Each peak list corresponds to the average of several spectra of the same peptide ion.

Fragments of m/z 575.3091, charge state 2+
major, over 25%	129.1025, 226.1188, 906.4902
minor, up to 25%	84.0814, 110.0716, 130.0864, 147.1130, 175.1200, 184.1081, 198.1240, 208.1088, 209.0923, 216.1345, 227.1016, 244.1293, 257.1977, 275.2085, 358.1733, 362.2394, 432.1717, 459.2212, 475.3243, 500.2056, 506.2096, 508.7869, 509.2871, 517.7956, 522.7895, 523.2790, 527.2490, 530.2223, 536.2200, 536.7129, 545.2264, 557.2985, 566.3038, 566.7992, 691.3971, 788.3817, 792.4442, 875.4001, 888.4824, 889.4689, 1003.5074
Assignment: DKNTDTLSKK
Certainty: 99%
PTMs: none
Chemical formula: C47H84N14O19
Calculated mass: 1148.6037 Da
Backbone bonds with an ion: 8 of 9
Protein match: Filaggrin (FLG, P20930)
Residues whose order the peaks leave open: D5-T6
Assigned peaks:
* 147.1130 = y1 +K
* 275.2085 = y2 +K
* 362.2394 = y3 +S
* 475.3243 = y4 +L
* 691.3971 = y6 +DT
* 792.4442 = y7 +T
* 906.4902 = y8 +N
* 517.7956 = y9^2 +K
* 244.1293 = b2 +DK
* 358.1733 = b3 +N
* 459.2212 = b4 +T
* 788.3817 = b7 +DTL
* 1003.5074 = b9 +SK
* 129.1025 = y1-H2O
* 130.0864 = y1-NH3
* 257.1977 = y2-H2O
* 888.4824 = y8-H2O
* 889.4689 = y8-NH3
* 508.7869 = y9-H2O^2
* 509.2871 = y9-NH3^2
* 226.1188 = b2-H2O
* 227.1016 = b2-NH3
* 216.1345 = a2
* 566.3038 = parent-H2O^2
* 566.7992 = parent-NH3^2
* 432.1717 = internal NTDT
* 84.0814 = imm. K-NH3

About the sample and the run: The sample was sourced from Homo sapiens. Spectra were acquired by HCD fragmentation.